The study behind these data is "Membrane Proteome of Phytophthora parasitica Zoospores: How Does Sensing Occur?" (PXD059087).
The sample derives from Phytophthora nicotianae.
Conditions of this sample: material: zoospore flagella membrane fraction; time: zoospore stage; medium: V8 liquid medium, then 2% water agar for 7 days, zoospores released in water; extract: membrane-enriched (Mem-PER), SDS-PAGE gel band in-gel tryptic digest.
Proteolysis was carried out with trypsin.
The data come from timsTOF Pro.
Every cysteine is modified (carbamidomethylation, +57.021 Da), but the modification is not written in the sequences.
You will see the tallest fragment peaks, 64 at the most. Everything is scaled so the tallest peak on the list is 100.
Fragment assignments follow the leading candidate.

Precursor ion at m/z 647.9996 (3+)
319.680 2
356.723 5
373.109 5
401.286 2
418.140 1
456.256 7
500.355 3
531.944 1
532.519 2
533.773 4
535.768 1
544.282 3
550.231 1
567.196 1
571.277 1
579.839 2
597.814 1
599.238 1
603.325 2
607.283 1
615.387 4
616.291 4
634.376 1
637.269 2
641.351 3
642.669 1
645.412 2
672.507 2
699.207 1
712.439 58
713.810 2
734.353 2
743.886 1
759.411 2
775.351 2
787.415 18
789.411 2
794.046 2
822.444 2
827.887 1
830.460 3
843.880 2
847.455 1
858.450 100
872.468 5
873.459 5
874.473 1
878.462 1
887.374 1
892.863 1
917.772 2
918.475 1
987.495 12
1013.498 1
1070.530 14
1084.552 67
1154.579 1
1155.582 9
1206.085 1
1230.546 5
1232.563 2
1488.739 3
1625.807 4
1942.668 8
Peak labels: 401.29 = y3 +ILR; 500.36 = y4 +V; 615.39 = y5 +D; 712.44 = y6 +P; 356.72 = y6^2+; 872.47 = y7 +C; 987.50 = y8 +D; 1084.55 = y9 +P; 1155.58 = y10 +A; 743.89 = y13^2+ +PSF; 878.46 = y15^2+ +LR; 456.26 = b4; 787.42 = b7 +PSF; 858.45 = b8 +A; 1070.53 = b10 +PD; 535.77 = b10^2+; 1230.55 = b11 +C; 827.89 = b15^2+; 533.77 = y9-H2O^2+; 1625.81 = y14-NH3
Putative peptide: GELRPSFAPDCPDVILR 99%
Elemental formula: C85H136N24O26S
Precursor mass error: -0.4 ppm
Matched intensity: 78%
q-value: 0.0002
Observed mass: 1940.977 Da
Order not fixed by the main ion series: G1-E2, L3-R4, P5-F7, L16-R17